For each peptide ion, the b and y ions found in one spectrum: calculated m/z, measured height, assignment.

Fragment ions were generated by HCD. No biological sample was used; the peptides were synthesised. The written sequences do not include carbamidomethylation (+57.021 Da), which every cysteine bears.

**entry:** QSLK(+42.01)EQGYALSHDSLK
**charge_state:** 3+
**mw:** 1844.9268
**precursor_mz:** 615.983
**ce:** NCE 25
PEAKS
m/z 147.113 ab 10 ann y1
m/z 216.098 ab 10 ann b2
m/z 300.161 ab 6 ann y5(2+)
m/z 329.182 ab 17 ann b3
m/z 343.677 ab 7 ann y6(2+)
m/z 347.229 ab 11 ann y3
m/z 400.219 ab 12 ann y7(2+)
m/z 407.209 ab 3 ann b7(2+)
m/z 435.738 ab 11 ann y8(2+)
m/z 462.256 ab 3 ann y4
m/z 488.740 ab 3 ann b8(2+)
m/z 499.287 ab 3 ann b4
m/z 517.269 ab 6 ann y9(2+)
m/z 524.259 ab 2 ann b9(2+)
m/z 545.780 ab 27 ann y10(2+)
m/z 599.315 ab 13 ann y5
m/z 609.809 ab 33 ann y11(2+)
m/z 674.331 ab 100 ann y12(2+)
m/z 686.347 ab 35 ann y6
m/z 750.360 ab 3 ann b13(2+)
m/z 759.383 ab 51 ann y13(2+)
m/z 799.431 ab 28 ann y7
m/z 813.410 ab 12 ann b7
m/z 815.925 ab 23 ann y14(2+)
m/z 859.441 ab 12 ann y15(2+)
m/z 870.468 ab 28 ann y8
m/z 1033.531 ab 5 ann y9
m/z 1047.510 ab 2 ann b9
m/z 1090.553 ab 12 ann y10
$$$$

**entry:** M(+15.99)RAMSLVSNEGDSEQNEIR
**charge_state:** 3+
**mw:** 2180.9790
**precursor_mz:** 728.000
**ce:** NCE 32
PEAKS
m/z 175.119 ab 38 ann y1
m/z 288.203 ab 36 ann y2
m/z 297.130 ab 5 ann b5(2+)
m/z 330.177 ab 3 ann y5(2+)
m/z 353.672 ab 12 ann b6(2+)
m/z 403.207 ab 10 ann b7(2+)
m/z 417.246 ab 16 ann y3
m/z 438.215 ab 6 ann y7(2+)
m/z 446.723 ab 3 ann b8(2+)
m/z 503.744 ab 2 ann b9(2+)
m/z 506.221 ab 11 ann b4
m/z 524.239 ab 1 ann y9(2+)
m/z 531.289 ab 38 ann y4
m/z 568.265 ab 22 ann b10(2+)
m/z 588.760 ab 3 ann y10(2+)
m/z 593.253 ab 26 ann b5
m/z 645.781 ab 2 ann y11(2+)
m/z 659.347 ab 57 ann y5
m/z 689.297 ab 8 ann y12(2+)
m/z 697.806 ab 2 ann b13(2+)
m/z 706.337 ab 72 ann b6
m/z 788.390 ab 37 ann y6
m/z 805.406 ab 100 ann b7
m/z 875.422 ab 79 ann y7
m/z 892.438 ab 30 ann b8
m/z 947.899 ab 1 ann b17(2+)
m/z 990.449 ab 36 ann y8
m/z 1006.481 ab 22 ann b9
m/z 1047.470 ab 100 ann y9
m/z 1135.523 ab 10 ann b10
m/z 1176.513 ab 21 ann y10
m/z 1192.545 ab 5 ann b11
m/z 1290.556 ab 9 ann y11
m/z 1307.572 ab 4 ann b12
m/z 1377.588 ab 14 ann y12
$$$$

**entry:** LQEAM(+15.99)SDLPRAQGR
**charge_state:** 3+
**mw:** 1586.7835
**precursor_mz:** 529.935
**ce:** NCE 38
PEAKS
m/z 175.119 ab 9 ann y1
m/z 232.140 ab 2 ann y2
m/z 242.150 ab 22 ann b2
m/z 342.699 ab 13 ann y6(2+)
m/z 360.199 ab 2 ann y3
m/z 371.193 ab 3 ann b3
m/z 399.241 ab 100 ann y7(2+)
m/z 431.236 ab 6 ann y4
m/z 456.754 ab 10 ann y8(2+)
m/z 500.270 ab 28 ann y9(2+)
m/z 573.788 ab 9 ann y10(2+)
m/z 609.306 ab 17 ann y11(2+)
m/z 673.828 ab 29 ann y12(2+)
m/z 684.390 ab 2 ann y6
m/z 737.857 ab 5 ann y13(2+)
m/z 797.474 ab 1 ann y7
$$$$

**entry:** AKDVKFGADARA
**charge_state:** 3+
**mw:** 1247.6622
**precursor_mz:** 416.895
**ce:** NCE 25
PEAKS
m/z 200.139 ab 9 ann b2
m/z 315.166 ab 6 ann b3
m/z 317.193 ab 17 ann y3
m/z 345.203 ab 4 ann b6(2+)
m/z 354.177 ab 5 ann y7(2+)
m/z 414.235 ab 4 ann b4
m/z 418.225 ab 25 ann y8(2+)
m/z 432.220 ab 7 ann y4
m/z 466.745 ab 3 ann b9(2+)
m/z 467.759 ab 20 ann y9(2+)
m/z 503.257 ab 5 ann y5
m/z 525.272 ab 100 ann y10(2+)
m/z 542.330 ab 3 ann b5
m/z 560.279 ab 28 ann y6
m/z 589.320 ab 12 ann y11(2+)
m/z 707.347 ab 27 ann y7
m/z 835.442 ab 3 ann y8
$$$$

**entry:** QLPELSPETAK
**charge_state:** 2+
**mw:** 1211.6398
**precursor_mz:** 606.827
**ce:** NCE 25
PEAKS
m/z 147.113 ab 1 ann y1
m/z 242.150 ab 27 ann b2
m/z 319.198 ab 2 ann y3
m/z 486.256 ab 100 ann y9(2+)
m/z 542.798 ab 3 ann y10(2+)
m/z 545.293 ab 10 ann y5
m/z 632.325 ab 16 ann y6
m/z 745.409 ab 11 ann y7
m/z 874.452 ab 4 ann y8
m/z 971.504 ab 82 ann y9
$$$$

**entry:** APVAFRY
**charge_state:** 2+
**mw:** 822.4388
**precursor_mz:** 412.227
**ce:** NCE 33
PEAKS
m/z 169.097 ab 20 ann b2
m/z 182.081 ab 5 ann y1
m/z 268.166 ab 5 ann b3
m/z 338.182 ab 2 ann y2
m/z 376.708 ab 21 ann y6(2+)
m/z 485.251 ab 14 ann y3
m/z 556.288 ab 100 ann y4
m/z 655.356 ab 86 ann y5
m/z 752.409 ab 14 ann y6
$$$$

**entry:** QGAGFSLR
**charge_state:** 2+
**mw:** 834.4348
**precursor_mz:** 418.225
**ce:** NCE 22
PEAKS
m/z 175.119 ab 13 ann y1
m/z 186.087 ab 8 ann b2
m/z 257.124 ab 7 ann b3
m/z 261.655 ab 7 ann y4(2+)
m/z 288.203 ab 14 ann y2
m/z 290.166 ab 5 ann y5(2+)
m/z 314.146 ab 1 ann b4
m/z 325.685 ab 11 ann y6(2+)
m/z 354.195 ab 1 ann y7(2+)
m/z 375.235 ab 100 ann y3
m/z 522.303 ab 33 ann y4
m/z 579.325 ab 50 ann y5
m/z 650.362 ab 20 ann y6
m/z 707.383 ab 14 ann y7
$$$$

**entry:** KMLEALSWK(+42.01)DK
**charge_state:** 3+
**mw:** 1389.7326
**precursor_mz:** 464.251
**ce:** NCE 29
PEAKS
m/z 147.113 ab 13 ann y1
m/z 260.143 ab 1 ann b2
m/z 262.140 ab 14 ann y2
m/z 309.666 ab 6 ann y4(2+)
m/z 353.182 ab 10 ann y5(2+)
m/z 373.227 ab 7 ann b3
m/z 387.215 ab 3 ann b7(2+)
m/z 432.245 ab 68 ann y3
m/z 502.269 ab 13 ann b4
m/z 573.307 ab 82 ann b5
m/z 618.325 ab 42 ann y4
m/z 686.391 ab 21 ann b6
m/z 705.357 ab 100 ann y5
m/z 773.423 ab 5 ann b7
m/z 818.441 ab 6 ann y6
m/z 889.478 ab 1 ann y7
$$$$

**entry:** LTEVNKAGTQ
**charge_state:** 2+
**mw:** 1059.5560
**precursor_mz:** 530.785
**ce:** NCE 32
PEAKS
m/z 147.076 ab 56 ann y1
m/z 215.139 ab 60 ann b2
m/z 248.124 ab 15 ann y2
m/z 305.146 ab 4 ann y3
m/z 344.182 ab 18 ann b3
m/z 359.198 ab 1 ann y7(2+)
m/z 376.183 ab 9 ann y4
m/z 443.250 ab 4 ann b4
m/z 474.243 ab 4 ann y9(2+)
m/z 504.278 ab 40 ann y5
m/z 557.293 ab 2 ann b5
m/z 618.321 ab 100 ann y6
m/z 717.389 ab 84 ann y7
m/z 756.425 ab 3 ann b7
m/z 813.446 ab 3 ann b8
m/z 846.432 ab 77 ann y8
m/z 914.494 ab 3 ann b9
m/z 947.479 ab 31 ann y9
$$$$